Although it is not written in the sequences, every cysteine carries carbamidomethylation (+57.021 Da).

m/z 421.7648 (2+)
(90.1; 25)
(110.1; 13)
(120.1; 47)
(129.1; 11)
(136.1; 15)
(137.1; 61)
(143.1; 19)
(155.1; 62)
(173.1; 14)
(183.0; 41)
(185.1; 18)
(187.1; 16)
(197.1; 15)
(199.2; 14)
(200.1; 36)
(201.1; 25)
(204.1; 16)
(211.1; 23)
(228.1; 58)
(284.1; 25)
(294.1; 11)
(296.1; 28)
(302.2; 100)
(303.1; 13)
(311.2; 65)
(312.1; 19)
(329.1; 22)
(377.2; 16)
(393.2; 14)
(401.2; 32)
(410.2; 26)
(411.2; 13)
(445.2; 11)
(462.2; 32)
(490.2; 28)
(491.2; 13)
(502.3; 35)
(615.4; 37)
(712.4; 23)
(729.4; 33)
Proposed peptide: INLTVFK[+8.0142]
Probability: 0.99
PTMs: a heavy SILAC label on K7; Chemical formula: C34[13C]6H67N7[15N]2O10; Source protein: Zinc finger CCCH domain-containing protein 7A (ZC3H7A, Q8IWR0); Residues: 553-559; Organism: Homo sapiens; Observed mass: 841.515 Da
Fragment ions:
120.1 → F immonium
137.1 → y1-H2O
155.1 → y1
200.1 → a2
211.1 → b2-NH3
228.1 → b2
284.1 → y2-H2O
302.2 → y2
401.2 → y3
502.3 → y4
615.4 → y5
712.4 → y6-NH3
729.4 → y6

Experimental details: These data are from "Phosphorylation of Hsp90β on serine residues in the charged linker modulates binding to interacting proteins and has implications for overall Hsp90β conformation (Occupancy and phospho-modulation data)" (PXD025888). organism=Homo sapiens. Which instrument? Orbitrap Fusion. Low-resolution MS/MS; allow 0.5 m/z on fragment masses.